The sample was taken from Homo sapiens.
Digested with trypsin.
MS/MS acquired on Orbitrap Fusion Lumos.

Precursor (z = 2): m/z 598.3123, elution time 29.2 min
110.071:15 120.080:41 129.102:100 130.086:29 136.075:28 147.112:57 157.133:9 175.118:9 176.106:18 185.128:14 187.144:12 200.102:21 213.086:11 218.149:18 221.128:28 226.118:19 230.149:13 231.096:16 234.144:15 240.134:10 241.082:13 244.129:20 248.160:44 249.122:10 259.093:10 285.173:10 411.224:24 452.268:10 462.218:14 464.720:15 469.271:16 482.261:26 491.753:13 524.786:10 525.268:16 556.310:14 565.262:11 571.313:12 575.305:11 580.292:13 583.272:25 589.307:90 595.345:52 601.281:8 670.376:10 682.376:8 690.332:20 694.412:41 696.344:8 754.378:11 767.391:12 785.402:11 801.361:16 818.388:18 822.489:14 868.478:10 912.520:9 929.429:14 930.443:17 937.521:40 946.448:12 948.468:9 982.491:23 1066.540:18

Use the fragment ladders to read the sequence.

Charge 2+ and m/z 598.3123 put the neutral mass of the precursor at 1194.610 Da.

Stepping through the y ions from the C-terminus, beginning from water plus a proton (19.018):
y1 147.112: +128.094 = K
y2 248.160: +101.048 = T
y3 411.224: +163.064 = Y
y4 482.261: +71.037 = A
y5 595.345: +113.084 = L/I
y6 694.412: +99.067 = V
Whole peptide (MH+) minus the last y ion: 501.21 = an unassigned stretch

Stepping through the b ions from the N-terminus, beginning from a proton (1.007):
b2 259.093: +258.086 = a gap consistent with E + E
b? 601.281: +342.188 = a mass that would fit R + W
b? 785.402: +184.121 = a mass that would fit A + L/I
b? 948.468: +163.066 = Y
(MH+ - H2O) less the final b ion: 229.14 = a mass that would fit K + T

b 259.093 plus y 694.412 differs from the neutral mass plus two protons by 243.12 = a mass that would fit D + K, or G + W, or R + S

These steps get as far as <258.086><243.12>VLAYTK, leaving the gaps open. I and L are not distinguished.

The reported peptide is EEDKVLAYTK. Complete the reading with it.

258.086 Da is EE, whose residues add up to 258.085.
243.12 Da is DK, whose residues add up to 243.122.
Its calculated mass is 1194.613 Da, and the precursor gives 1194.610.

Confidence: 99%
Labelled peaks:
y1: 147.112
y2: 248.160
y3: 411.224
y4: 482.261
y5: 595.345
y6: 694.412
y8^2+: 469.271
b2: 259.093
b5: 601.281
b7: 785.402
b8: 948.468
y1-H2O: 129.102
y1-NH3: 130.086
y2-H2O: 230.149
y9-H2O^2+: 524.786
b2-H2O: 241.082
b5-H2O: 583.272
b7-H2O: 767.391
a2: 231.096
prec-H2O^2+: 589.307
internal LA-CO: 157.133
internal LA: 185.128
internal DK: 244.129
immonium Y: 136.075